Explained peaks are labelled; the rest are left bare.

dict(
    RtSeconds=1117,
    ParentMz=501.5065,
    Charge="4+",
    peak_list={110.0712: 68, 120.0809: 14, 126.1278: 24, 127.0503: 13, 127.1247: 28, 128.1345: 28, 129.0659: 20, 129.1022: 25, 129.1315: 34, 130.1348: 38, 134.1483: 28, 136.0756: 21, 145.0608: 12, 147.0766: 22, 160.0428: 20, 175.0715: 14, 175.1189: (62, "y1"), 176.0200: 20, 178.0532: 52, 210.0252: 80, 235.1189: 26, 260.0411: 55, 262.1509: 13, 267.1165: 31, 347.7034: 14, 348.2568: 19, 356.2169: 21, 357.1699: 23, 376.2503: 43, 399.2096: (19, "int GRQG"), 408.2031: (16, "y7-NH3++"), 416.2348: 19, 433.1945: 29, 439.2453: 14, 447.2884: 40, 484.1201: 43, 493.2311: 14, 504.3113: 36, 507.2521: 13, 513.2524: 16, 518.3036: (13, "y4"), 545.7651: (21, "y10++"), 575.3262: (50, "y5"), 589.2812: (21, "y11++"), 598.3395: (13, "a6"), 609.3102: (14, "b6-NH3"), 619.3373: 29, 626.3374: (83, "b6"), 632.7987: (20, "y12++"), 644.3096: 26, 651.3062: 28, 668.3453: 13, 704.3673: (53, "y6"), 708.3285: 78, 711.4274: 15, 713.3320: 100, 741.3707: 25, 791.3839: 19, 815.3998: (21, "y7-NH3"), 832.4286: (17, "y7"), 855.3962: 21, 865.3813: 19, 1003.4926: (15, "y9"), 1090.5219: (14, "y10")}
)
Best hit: LGRQGNLSSSGNQEGSQKR, 99%
Mods: none
Formula: C78H135N31O31
Precursor error: +1.4 ppm
Cleavages seen: 10 of 18
Source protein: Filaggrin-2 (FLG2, Q5D862)
Taxon: Homo sapiens
Neutral mass: 2001.997 Da
Residues whose order the peaks leave open: L1-N6, G11-N12, S16-K18
Another precursor seems to contribute: M(+15.99)FGGSGTSSR [z=2] - y2 = 262.15 | y5 = 507.25 | y7 = 651.31 | y8 = 708.33 | y9 = 855.40

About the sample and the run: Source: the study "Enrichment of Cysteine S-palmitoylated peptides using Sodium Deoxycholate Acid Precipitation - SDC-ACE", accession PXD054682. Species in the dataset: Acyrthosiphon pisum and Mus musculus. Experimental condition: material: tissue membrane protein fraction (pooled TMT mix of six tissues); tmt channels: kidney, heart, brain, liver, brown adipose tissue, white adipose tissue (2 replicates each), tissue mixture; extract: SDC-ACE enriched de-palmitoylated peptides; method: TMTpro labelling, high pH RP fractionation, Orbitrap Exploris 480, HCD; fraction: high pH fraction 03. The proteins were cleaved with trypsin. Acquired with HCD fragmentation.